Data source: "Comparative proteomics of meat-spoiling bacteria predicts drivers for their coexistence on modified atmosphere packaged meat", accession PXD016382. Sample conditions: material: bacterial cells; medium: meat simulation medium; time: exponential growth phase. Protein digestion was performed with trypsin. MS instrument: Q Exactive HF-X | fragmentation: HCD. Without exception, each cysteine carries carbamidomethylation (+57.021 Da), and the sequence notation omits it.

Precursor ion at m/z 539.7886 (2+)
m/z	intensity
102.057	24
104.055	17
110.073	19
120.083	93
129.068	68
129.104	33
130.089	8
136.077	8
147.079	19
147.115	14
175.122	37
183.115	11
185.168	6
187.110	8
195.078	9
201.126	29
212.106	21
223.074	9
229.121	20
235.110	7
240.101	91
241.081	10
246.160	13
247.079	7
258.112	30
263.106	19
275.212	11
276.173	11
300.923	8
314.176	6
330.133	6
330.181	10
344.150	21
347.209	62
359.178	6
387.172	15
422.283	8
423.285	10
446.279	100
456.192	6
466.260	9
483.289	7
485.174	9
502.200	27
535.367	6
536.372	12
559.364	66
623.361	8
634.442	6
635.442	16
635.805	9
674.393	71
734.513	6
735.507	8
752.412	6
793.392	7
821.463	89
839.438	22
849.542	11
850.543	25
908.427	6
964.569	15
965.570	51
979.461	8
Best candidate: EQFDIVTAR
ID confidence: confident
Precursor mass error: +15.9 ppm
Backbone bonds with an ion: 7 of 8
Protein's organism: Brochothrix thermosphacta
Residues whose order the peaks leave open: E1-Q2
Identified fragments:
  102.057 a1+
  120.083 Imm-F
  175.122 y1+
  183.115 int VT-H2O
  201.126 int VT
  235.110 int FD-CO
  240.101 b2-H2O+
  246.160 y2+
  258.112 b2+
  263.106 int FD
  330.181 y3-NH3+
  347.209 y3+
  387.172 b3-H2O+
  446.279 y4+
  466.260 y8-H2O++
  502.200 b4-H2O+
  559.364 y5+
  674.393 y6+
  821.463 y7+
Further peaks fit a co-eluting peptide: IDDVVLFKK, 2+, precursor 538.83. Ions: y1+ 147.115, b2+ 229.121, y2+ 275.212, b3+ 344.150, y3+ 422.283, y4+ 535.367, y5+ 634.442